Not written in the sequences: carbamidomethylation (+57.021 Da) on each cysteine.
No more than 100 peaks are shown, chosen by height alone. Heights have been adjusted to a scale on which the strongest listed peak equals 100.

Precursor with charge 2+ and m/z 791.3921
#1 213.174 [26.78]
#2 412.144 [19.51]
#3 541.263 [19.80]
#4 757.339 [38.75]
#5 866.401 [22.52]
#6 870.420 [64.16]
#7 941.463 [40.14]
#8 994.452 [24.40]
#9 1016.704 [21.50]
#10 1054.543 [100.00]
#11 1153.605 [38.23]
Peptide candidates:
1. AGNGEVIAISEGYSSK	very likely, 90%
Elemental formula: C67H108N18O26
Calculated mass: 1580.7682 Da
Explained intensity: 77%
Backbone bonds with an ion: 6 of 15
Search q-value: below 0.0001
Assignments: b5-NH3 (412.144), y5 (541.263), y7 (757.339), y8 (870.420), y9 (941.463), y10 (1054.543), y11 (1153.605)

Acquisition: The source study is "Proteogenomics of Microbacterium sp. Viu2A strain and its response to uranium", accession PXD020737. Sample organism: Microbacterium sp. Conditions of this sample: strain: Viu2A. Digestion enzyme: trypsin. The mass spectrometer used for acquisition was Q Exactive HF.